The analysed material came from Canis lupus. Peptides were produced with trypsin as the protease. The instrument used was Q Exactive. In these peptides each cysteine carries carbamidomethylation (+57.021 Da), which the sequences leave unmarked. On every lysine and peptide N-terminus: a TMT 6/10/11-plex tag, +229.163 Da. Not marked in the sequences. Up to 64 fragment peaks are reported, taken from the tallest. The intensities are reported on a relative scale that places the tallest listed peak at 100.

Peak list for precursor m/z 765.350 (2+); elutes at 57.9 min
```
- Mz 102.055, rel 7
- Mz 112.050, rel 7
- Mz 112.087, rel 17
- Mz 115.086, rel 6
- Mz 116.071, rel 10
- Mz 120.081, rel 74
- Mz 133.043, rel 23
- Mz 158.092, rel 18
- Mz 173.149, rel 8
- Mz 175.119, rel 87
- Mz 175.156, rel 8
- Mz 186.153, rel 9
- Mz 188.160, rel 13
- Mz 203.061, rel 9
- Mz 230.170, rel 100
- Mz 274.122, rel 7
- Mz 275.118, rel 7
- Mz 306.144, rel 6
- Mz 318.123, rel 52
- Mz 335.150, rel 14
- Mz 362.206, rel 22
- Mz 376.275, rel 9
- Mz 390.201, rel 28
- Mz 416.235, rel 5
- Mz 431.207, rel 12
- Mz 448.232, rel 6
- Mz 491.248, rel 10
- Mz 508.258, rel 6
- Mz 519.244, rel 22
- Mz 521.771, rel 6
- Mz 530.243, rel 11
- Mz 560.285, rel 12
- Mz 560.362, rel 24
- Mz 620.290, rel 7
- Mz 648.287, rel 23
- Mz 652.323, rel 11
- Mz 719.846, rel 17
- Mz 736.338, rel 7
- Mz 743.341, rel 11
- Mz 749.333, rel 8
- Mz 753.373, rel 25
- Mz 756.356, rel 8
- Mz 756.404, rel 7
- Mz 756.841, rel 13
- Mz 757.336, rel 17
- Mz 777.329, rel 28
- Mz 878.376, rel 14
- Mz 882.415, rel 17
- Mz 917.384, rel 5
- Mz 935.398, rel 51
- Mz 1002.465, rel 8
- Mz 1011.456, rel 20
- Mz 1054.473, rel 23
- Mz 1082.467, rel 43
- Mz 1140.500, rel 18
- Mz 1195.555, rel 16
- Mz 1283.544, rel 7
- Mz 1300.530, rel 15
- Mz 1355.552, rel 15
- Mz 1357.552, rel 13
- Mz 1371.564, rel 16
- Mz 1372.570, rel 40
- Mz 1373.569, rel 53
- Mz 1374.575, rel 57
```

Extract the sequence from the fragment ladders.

The uncharged mass of the precursor at m/z 765.350 (2+) is 1528.685 Da.

For the y series, read from the C-terminus and start from water plus a proton (19.018):
y1 175.119: +156.101 = R
y2 335.150: +160.031 = C(+57.02)
y3 448.232: +113.082 = L/I
y5 652.323: +204.091 = a gap consistent with F + G
y6 753.373: +101.050 = T
y7 882.415: +129.042 = E
y8 1011.456: +129.041 = E
y9 1140.500: +129.044 = E
Last y ion to whole peptide (MH+): 389.19 = C(+57.02) with the terminal +229.16

b ladder (N-terminus first), start = proton (1.007):
b1 390.201: +389.194 = C(+57.02) with the terminal +229.16
b2 519.244: +129.043 = E
b3 648.287: +129.043 = E
b4 777.329: +129.042 = E
b5 878.376: +101.047 = T
b6 935.398: +57.022 = G
b7 1082.467: +147.069 = F
b8 1195.555: +113.088 = L/I
Subtract the last b ion from the whole peptide (MH+, less water): 316.13 = a gap consistent with C(+57.02) + R

The matching peptide is CEEETGFICR; 1528.685 Da is its calculated mass. The steps do not tell L from I, so the letters chosen there are not shown by the ladders.

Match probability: 99%
Assignments: 230.170 [intact tag] | 175.119 [y1] | 120.081 [F immonium] | 318.123 [y2-NH3] | 935.398 [b6] | 1082.467 [b7] | 390.201 [b1] | 777.329 [b4] | 753.373 [y6] | 648.287 [b3] | 1054.473 [a7] | 133.043 [C(cam) immonium] | 362.206 [a1] | 519.244 [b2] | 1011.456 [y8] | 158.092 [y1-NH3] | 1140.500 [y9] | 882.415 [y7] | 112.087 [R-NH3 immonium] | 1195.555 [b8] | 335.150 [y2] | 878.376 [b5] | 756.841 [prec-NH3 2+] | 431.207 [y3-NH3] | 652.323 [y5] | 491.248 [a2] | 749.333 [a4] | 274.122 [internal IC] | 620.290 [a3] | 736.338 [y6-NH3] | 102.055 [E immonium] | 448.232 [y3] | 306.144 [internal TGF] | 917.384 [b6-H2O]